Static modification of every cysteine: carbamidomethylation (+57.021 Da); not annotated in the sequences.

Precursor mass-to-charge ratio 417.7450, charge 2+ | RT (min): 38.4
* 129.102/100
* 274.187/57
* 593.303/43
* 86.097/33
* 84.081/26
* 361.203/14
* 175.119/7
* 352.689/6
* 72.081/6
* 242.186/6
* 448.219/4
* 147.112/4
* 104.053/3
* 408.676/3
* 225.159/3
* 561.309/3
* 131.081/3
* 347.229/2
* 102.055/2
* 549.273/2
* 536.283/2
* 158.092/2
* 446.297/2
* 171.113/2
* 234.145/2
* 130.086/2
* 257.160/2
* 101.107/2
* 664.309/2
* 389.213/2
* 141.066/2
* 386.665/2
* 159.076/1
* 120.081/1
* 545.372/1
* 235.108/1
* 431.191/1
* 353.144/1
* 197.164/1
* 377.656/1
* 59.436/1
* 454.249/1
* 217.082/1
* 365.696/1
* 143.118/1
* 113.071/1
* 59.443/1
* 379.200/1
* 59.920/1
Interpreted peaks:
175.119  y1
274.187  y2
389.213  y3
536.283  y4
593.303  y5
361.203  y6²⁺
242.186  b2
158.092  y1-NH3
257.160  y2-NH3
352.689  y6-NH3²⁺
225.159  b2-NH3
448.219  internal KGFD
72.081  immonium V
84.081  immonium K-NH3
86.097  immonium L/I
101.107  immonium K
120.081  immonium F
Rank 1: LKGFDVR
Probability correct: 99%
Monoisotopic mass: 833.4759 Da
Matched intensity: 58%
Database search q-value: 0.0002
Source protein: Methionine--tRNA ligase (metG, A0ABM5M3D2)
Organism: Bacillus atrophaeus
Measured neutral mass: 833.475 Da

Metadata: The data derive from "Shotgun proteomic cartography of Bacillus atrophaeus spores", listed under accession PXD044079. The biological material was derived from Bacillus atrophaeus ATCC 9372. Recorded for this sample: strain: ATCC 9372; material: spores; extract: SDS-PAGE single band, trypsin digest. The enzyme used for digestion was trypsin. MS used: Q Exactive HF.